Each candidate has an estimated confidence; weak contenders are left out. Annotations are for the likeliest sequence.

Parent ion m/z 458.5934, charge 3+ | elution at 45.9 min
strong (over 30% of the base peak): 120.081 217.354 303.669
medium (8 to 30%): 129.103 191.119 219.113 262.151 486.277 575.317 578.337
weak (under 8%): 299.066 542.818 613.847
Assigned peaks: y(9)++ (486.277), y(10)++ (542.818), y(11)++ (578.337), y(12)++ (613.847), b(2) (219.113), a(2) (191.119), a(3) (262.151), immonium F (120.081)
Best match: FAALVVVGDRNGR, probable
Chemical formula: C60H100N20O17
Theoretical neutral mass: 1372.7575 Da
Precursor error: +0.6 ppm
Matched intensity: 66%
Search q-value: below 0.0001
Observed mass: 1372.758 Da
Stretches of unproven order: V5-R13

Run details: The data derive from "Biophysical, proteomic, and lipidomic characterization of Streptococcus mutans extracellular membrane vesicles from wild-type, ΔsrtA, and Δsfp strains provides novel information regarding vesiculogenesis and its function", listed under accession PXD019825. Origin (species): Streptococcus mutans serotype C. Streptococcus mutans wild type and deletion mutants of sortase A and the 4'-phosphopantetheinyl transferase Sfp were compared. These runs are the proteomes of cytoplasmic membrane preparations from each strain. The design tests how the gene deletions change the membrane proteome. Sample conditions: material: cytoplasmic membrane; medium: Terleckyj defined medium; genotype: wild type. Proteolysis was carried out with trypsin. Note that the instrument was Q Exactive HF.